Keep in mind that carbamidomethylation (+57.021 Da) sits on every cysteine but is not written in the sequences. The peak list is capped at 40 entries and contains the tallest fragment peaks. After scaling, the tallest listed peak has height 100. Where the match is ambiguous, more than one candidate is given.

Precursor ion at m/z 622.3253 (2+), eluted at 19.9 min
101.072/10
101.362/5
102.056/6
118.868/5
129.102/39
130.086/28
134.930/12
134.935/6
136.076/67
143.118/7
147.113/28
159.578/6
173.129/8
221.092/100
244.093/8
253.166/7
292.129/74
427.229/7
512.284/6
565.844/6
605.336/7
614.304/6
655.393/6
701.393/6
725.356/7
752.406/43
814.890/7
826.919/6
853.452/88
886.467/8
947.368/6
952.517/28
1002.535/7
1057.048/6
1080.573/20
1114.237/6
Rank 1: YGAVTFSRSQK
How sure: 99%
PTMs: none
Formula: C55H86N16O17
Calculated monoisotopic mass: 1242.6357 Da
Mass error: +0.3 ppm
Explained intensity: 79%
Backbone bonds with an ion: 7 of 10
From protein: Murinoglobulin-1 (Mug1, P28665)
Species: Mus musculus
Precursor neutral mass: 1242.636 Da
Residues the ladder does not order: S7-Q10
Fragment annotation:
m/z 101.072: Imm-Q
m/z 129.102: y1-H2O
m/z 130.086: y1-NH3
m/z 136.076: Imm-Y
m/z 147.113: y1
m/z 221.092: b2
m/z 292.129: b3
m/z 427.229: y7^2+
m/z 512.284: y9^2+
m/z 605.336: y5
m/z 752.406: y6
m/z 853.452: y7
m/z 952.517: y8
m/z 1080.573: y10

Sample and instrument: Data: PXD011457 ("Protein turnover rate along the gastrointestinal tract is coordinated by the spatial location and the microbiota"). The biological source of the sample is Mus musculus. The digestion used trypsin. Acquired with HCD fragmentation.